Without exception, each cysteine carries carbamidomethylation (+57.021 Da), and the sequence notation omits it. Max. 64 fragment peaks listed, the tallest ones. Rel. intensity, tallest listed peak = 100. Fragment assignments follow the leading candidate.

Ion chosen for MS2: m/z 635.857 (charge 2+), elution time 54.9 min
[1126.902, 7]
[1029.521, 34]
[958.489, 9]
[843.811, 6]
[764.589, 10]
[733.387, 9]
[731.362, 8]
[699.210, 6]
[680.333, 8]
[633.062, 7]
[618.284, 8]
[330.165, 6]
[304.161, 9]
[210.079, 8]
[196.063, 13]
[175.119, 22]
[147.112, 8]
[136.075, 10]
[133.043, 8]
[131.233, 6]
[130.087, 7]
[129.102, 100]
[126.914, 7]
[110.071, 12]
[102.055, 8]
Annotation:
y1 +R: 175.12
y2 +E: 304.16
y5 +NAE: 618.28
y6 +I: 731.36
y8 +NL: 958.49
y9 +A: 1029.52
immonium E: 102.06
Plausible peptides:
  KLANLINAEER | very strong, 99%
PTMs: none; Formula: C54H95N17O18; Theoretical neutral mass: 1269.7041 Da; Matched intensity: 29%; Protein's organism: Mus musculus; Observed mass: 1269.699 Da

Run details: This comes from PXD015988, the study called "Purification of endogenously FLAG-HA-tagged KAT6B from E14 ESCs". Source organism: Mus musculus. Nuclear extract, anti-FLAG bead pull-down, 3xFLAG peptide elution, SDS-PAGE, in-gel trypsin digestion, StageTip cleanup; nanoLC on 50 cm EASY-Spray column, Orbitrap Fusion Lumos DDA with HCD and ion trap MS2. Experimental condition: strain: E14 embryonic stem cells; material: nuclear extract; genotype: endogenous N-terminal FLAG-HA-tagged Kat6b; treatment: FLAG affinity purification, bait KAT6B; extract: anti-FLAG pull-down eluate, in-gel trypsin digest. Enzymatic digestion was performed using trypsin. Data were collected with HCD fragmentation on Orbitrap Fusion Lumos.